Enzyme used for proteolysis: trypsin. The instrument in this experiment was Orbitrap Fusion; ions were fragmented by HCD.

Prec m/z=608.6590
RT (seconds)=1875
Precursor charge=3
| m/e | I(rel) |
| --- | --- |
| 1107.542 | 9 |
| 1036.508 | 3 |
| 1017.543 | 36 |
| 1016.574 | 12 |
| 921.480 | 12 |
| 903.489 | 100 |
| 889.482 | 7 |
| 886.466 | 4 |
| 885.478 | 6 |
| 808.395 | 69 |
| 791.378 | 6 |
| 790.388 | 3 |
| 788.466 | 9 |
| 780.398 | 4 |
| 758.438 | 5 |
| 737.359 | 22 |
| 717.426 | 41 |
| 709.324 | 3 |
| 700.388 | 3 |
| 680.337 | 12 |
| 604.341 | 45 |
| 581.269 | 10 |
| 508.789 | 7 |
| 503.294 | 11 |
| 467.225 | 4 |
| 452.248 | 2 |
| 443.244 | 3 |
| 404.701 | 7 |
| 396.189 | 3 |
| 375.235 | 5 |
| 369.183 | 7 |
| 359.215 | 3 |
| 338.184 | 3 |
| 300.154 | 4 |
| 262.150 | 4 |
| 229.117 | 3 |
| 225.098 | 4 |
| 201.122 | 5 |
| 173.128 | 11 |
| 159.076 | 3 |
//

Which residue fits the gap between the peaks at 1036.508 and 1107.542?
The gap is 71.034, which matches alanine (A), residue mass 71.037.

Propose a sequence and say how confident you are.
SHLENVGALN(+0.98)ALTQLSR
Match probability: 99%

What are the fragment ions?
173.128 internal LS-CO | 201.122 internal LS | 225.098 b2 | 229.117 internal LN(+0.98) | 262.150 y2 | 300.154 internal ALN(+0.98) | 338.184 b3 | 359.215 y6^2+ | 369.183 b7^2+ | 375.235 y3 | 396.189 b8-NH3^2+ | 404.701 b8^2+ | 443.244 y8-H2O^2+ | 452.248 y8^2+ | 467.225 b4 | 503.294 y4 | 508.789 y9^2+ | 581.269 b5 | 604.341 y5 | 680.337 b6 | 717.426 y6 | 737.359 b7 | 780.398 a8 | 788.466 y7 | 790.388 b8-H2O | 808.395 b8 | 885.478 y8-H2O | 886.466 y8-NH3 | 903.489 y8 | 921.480 b9 | 1016.574 y9 | 1036.508 b10 | 1107.542 b11

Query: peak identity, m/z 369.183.
The identity of the m/z 369.183 peak is b7^2+: the first 7 residues (SHLENVG), charge 2+.

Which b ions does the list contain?
b2, b3, b4, b5, b6, b7, b8, b9, b10 and b11.

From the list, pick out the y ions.
y2, y3, y4, y5, y6, y7, y8 and y9.

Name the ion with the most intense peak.
m/z 903.489 is identified as y8, representing the last 8 residues (NALTQLSR), charge 1+.